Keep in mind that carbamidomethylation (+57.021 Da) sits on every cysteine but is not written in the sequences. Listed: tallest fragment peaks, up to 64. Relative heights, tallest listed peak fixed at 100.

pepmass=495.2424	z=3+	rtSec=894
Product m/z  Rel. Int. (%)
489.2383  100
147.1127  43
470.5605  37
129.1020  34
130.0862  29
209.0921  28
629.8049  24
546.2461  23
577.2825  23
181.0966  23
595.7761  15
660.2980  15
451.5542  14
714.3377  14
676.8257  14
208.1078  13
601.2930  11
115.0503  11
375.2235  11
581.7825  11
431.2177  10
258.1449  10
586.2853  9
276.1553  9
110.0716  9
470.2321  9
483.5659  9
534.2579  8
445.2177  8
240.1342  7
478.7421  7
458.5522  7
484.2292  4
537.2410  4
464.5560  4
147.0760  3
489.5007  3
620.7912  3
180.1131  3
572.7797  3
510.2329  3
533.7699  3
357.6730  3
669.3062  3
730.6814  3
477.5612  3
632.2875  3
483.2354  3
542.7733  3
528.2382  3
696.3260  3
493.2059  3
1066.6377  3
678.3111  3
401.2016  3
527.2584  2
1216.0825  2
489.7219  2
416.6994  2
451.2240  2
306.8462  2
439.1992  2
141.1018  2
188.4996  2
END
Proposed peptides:
* QPSSQK(+114.04)HSDVEK, probability 0.99
Formula: C60H98N20O24
Theoretical neutral mass: 1482.7063 Da
Precursor mass error: -0.6 ppm
Matched intensity: 67%
Backbone bonds with an ion: 9 of 11
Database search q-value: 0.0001
Assignments: y1 = 147.1127; y2 = 276.1553; y3 = 375.2235; y5 = 577.2825; y6 = 714.3377; y6 2+ = 357.6730; y7 2+ = 478.7421; y8 2+ = 542.7733; y9 2+ = 586.2853; y10 2+ = 629.8049; b5 = 528.2382; b11 2+ = 669.3062; y1-H2O = 129.1020; y1-NH3 = 130.0862; y2-H2O = 258.1449; y6-H2O = 696.3260; y7-NH3 2+ = 470.2321; y8-H2O 2+ = 533.7699; y8-NH3 2+ = 534.2579; b2-H2O = 208.1078; b2-NH3 = 209.0921; b5-H2O = 510.2329; b7-H2O 2+ = 445.2177; b9-H2O 2+ = 546.2461; b10-H2O 2+ = 595.7761; b11-H2O 2+ = 660.2980; p-H2O 3+ = 489.2383; Imm-H = 110.0716

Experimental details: The sample is from Mus musculus. The protein sample was treated with trypsin for digestion. Instrument: Q Exactive; fragmentation: HCD.